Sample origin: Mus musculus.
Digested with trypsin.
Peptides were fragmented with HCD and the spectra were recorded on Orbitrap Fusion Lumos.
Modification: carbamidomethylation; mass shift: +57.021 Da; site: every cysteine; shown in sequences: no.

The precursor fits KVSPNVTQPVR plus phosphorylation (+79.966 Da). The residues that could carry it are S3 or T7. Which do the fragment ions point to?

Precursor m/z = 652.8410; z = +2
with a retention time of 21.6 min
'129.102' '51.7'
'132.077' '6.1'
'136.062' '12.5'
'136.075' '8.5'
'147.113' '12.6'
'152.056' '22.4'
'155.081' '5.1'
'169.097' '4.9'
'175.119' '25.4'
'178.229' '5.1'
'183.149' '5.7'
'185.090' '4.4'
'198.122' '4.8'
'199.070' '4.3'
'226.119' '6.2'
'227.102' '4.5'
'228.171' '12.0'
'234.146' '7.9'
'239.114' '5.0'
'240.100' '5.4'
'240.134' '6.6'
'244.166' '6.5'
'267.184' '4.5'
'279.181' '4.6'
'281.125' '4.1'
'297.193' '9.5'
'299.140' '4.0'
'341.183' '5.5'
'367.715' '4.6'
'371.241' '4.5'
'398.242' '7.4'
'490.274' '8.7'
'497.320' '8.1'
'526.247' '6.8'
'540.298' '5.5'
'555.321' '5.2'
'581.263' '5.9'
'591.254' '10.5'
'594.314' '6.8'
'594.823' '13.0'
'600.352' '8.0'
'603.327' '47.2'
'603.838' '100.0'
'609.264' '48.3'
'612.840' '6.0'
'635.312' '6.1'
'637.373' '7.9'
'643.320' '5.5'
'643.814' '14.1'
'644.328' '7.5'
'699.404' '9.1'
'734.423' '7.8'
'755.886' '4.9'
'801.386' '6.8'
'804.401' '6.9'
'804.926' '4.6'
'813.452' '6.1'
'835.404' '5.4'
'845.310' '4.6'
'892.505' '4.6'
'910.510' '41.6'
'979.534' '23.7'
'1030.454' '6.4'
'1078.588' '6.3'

S3 bears the modification, and the peptide is KVS[Phospho]PNVTQPVR. The ion evidence from y(5)+ at 600.352, y(6)+ at 699.404 and y(8)+ at 910.510 matches a modified S3 and not a modification on T7.

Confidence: 0.99
Matched peaks: y(8)+ at 910.510, y(1)+ at 175.119, y(9)-H3PO4+ at 979.534, b(2)+ at 228.171, b(3)-H3PO4+ at 297.193, y(6)+ at 699.404, y(9)-H3PO4++ at 490.274, y(5)+ at 600.352, precursor-NH3++ at 644.328, y(10)-H3PO4+ at 1078.588, y(7)+ at 813.452, y(8)-H2O+ at 892.505, y(3)+ at 371.241